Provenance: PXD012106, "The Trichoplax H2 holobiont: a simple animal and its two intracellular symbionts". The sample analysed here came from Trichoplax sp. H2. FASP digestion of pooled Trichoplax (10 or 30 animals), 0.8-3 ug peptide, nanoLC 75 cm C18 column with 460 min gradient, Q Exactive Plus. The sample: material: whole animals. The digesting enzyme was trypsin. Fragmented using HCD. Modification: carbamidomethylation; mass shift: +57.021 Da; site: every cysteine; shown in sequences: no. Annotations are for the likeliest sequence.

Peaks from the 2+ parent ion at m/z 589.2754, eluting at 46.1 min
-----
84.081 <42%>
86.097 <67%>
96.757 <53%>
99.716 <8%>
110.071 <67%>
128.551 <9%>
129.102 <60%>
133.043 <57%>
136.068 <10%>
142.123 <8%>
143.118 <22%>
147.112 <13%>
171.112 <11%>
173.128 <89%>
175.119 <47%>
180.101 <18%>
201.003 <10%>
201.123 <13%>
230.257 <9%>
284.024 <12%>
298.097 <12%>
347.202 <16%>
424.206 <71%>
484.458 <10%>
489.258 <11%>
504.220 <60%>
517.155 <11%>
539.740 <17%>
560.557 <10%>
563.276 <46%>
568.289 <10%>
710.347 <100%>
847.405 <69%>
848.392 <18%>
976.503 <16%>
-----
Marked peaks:
y1 +R: 175.119
y3 +AT: 347.202
y5 +SE: 563.276
y6 +F: 710.347
y7 +H: 847.405
y7^2: 424.206
y8^2 +C: 504.220
y9^2 +A: 539.740
b2 +VA: 171.112
a2: 143.118
int CH: 298.097
immonium H: 110.071
immonium C(cam): 133.043
Candidate sequences:
* VACHFSEATR, probability 0.99
Monoisotopic mass: 1176.5346 Da | Bonds covered: 7 of 9 | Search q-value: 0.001 | Stretches of unproven order: S6-E7, A8-T9